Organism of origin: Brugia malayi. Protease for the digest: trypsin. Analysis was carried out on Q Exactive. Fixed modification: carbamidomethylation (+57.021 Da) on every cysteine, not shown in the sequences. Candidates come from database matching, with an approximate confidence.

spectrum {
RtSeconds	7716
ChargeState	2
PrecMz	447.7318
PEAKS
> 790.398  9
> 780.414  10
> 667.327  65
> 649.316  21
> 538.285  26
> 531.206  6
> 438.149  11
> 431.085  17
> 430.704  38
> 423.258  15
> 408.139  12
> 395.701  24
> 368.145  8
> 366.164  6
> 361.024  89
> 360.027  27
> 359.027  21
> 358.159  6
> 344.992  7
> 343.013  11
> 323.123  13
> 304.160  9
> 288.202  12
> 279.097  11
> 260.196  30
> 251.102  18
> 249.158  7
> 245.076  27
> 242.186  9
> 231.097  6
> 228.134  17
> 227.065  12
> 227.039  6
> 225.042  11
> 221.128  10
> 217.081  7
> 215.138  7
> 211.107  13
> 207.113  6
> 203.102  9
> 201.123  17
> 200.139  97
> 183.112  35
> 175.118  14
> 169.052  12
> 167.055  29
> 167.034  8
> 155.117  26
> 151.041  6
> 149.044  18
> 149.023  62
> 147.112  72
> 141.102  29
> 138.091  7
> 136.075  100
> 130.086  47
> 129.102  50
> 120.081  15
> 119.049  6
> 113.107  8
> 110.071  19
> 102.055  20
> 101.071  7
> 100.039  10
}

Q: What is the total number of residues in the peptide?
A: Number of residues: 7.

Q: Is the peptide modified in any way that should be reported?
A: Negative.

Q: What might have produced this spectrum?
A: {"NLEDYLK": "very high"}

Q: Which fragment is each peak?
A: 102.055 imm(E); 129.102 y1-H2O; 130.086 y1-NH3; 136.075 imm(Y); 147.112 y1; 200.139 a2; 211.107 b2-NH3; 228.134 b2; 242.186 y2-H2O; 260.196 y2; 358.159 int. LED; 408.139 int. EDY; 423.258 y3; 538.285 y4; 649.316 y5-H2O; 667.327 y5; 780.414 y6